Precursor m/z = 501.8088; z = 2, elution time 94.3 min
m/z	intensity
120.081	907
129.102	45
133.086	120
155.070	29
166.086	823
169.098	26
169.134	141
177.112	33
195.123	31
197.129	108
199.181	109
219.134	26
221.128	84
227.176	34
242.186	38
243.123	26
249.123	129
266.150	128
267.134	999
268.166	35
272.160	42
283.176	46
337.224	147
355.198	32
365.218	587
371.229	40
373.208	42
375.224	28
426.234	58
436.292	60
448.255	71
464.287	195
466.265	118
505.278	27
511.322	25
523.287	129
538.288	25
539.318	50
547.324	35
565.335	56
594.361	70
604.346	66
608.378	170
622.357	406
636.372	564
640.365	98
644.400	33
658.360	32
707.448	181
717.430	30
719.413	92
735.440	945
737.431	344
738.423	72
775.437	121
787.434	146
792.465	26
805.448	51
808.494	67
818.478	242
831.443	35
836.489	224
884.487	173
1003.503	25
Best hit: LPGPHKQLL - 0.30
What each peak is: {"y2-H2O": 227.176, "b3": 268.166, "a4": 337.224, "b4": 365.218, "y6": 735.440, "y7-NH3": 775.437, "y7": 792.465}
Likely co-fragmented peptide: VPPAVTGITF (2+, m/z 501.29): y1 166.086, b2 197.129, y2 267.134, b5 464.287, y5 538.288, b6 565.335, b7 622.357, y8 805.448, b9 836.489

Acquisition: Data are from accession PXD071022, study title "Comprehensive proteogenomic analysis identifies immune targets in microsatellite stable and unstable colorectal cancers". This sample is of Homo sapiens origin. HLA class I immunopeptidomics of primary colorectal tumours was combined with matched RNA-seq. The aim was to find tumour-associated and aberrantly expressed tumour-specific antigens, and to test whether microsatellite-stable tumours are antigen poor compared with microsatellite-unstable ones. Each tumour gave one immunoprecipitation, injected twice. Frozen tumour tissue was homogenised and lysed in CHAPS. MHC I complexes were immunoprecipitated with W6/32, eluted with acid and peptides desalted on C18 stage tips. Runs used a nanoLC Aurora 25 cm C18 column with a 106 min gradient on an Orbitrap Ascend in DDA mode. Sample conditions: material: primary tumor tissue (colon); clinical group: colorectal adenocarcinoma; extract: HLA class I peptides (W6/32 immunoprecipitation). Peptides analyzed as is, no protease digest. Instrument = Orbitrap Ascend.